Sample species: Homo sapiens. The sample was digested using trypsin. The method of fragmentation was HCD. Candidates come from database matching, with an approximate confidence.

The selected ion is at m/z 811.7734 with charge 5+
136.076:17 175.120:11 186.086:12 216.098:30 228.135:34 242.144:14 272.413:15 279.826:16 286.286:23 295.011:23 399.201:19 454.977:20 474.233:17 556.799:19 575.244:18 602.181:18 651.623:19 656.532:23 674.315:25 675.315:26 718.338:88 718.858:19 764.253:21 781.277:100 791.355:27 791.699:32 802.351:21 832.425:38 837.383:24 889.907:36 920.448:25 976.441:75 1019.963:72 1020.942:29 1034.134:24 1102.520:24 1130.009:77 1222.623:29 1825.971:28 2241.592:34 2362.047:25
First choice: LNYQSSVQGSSQSQSTLGYSSSSQQSSQYHPSHQAHR isolated at M+1 (likely, 80%)
Neutral mass: 4053.831 Da (M+1 peak)
Peaks accounted for: 718.338 [y6-NH3] | 1130.009 [y20++] | 976.441 [y17++] | 1019.963 [y18++] | 832.425 [y7] | 228.135 [b2] | 216.098 [QS internal] | 791.355 [y21+++] | 675.315 [b6-H2O] | 920.448 [b8] | 674.315 [y11++] | 837.383 [y14-NH3++] | 136.076 [immonium Y] | 186.086 [QG internal] | 175.120 [y1]